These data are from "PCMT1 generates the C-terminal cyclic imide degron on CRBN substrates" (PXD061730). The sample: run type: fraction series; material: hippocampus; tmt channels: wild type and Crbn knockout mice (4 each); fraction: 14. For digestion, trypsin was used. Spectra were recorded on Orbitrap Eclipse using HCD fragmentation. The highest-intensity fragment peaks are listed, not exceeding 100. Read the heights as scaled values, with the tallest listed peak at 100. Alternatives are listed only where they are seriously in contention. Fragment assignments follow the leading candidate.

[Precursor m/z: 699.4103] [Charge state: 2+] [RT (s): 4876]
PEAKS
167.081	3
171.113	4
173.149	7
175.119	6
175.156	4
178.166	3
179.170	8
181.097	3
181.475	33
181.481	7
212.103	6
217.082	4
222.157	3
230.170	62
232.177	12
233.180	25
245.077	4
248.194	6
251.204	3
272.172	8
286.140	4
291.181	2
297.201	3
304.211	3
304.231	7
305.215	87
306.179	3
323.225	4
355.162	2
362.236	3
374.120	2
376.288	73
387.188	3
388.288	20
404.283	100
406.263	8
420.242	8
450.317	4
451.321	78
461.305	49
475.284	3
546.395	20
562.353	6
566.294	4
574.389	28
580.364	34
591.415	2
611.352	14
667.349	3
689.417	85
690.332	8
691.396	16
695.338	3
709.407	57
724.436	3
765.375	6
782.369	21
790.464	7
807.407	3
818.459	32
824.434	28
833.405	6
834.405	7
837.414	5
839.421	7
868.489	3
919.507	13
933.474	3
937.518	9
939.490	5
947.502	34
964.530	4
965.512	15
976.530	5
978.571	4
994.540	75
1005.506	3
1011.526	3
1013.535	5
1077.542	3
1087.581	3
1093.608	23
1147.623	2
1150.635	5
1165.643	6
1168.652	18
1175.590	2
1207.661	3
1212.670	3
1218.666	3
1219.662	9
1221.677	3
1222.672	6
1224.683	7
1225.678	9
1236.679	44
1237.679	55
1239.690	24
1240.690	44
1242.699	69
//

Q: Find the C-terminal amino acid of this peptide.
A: Lysine, i.e. K.

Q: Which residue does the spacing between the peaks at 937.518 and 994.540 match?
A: Peak-to-peak difference 57.022; matches glycine (G), residue mass 57.021.

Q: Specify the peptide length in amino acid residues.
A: It contains 7 residues.

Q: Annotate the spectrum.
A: 451.321 y1 +K(tmtpro); 580.364 y2 +E; 709.407 y3 +E; 824.434 y4 +D; 937.518 y5 +L; 994.540 y6 +G; 404.283 b1 +(tmtpro)-V; 461.305 b2 +G; 574.389 b3 +L; 689.417 b4 +D; 818.459 b5 +E; 947.502 b6 +E; 562.353 y2-H2O; 691.396 y3-H2O; 807.407 y4-NH3; 919.507 y5-H2O; 976.530 y6-H2O; 376.288 a1; 546.395 a3; 790.464 a5; 171.113 int(GL); 217.082 int(DE-CO); 245.077 int(DE); 286.140 int(GLD); 374.120 int(DEE); 305.215 tag ion

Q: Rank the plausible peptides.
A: (tmtpro)-VGLDEEK(tmtpro)
Match confidence: very strong, 99%

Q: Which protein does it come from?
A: 480-kDa ankyrinG (Ank3, W6PPR4, Mus musculus), residues 3445 to 3451.

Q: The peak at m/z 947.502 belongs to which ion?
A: You are looking at b6 at m/z 947.502, which corresponds to the first 6 residues (VGLDEE), charge 1+.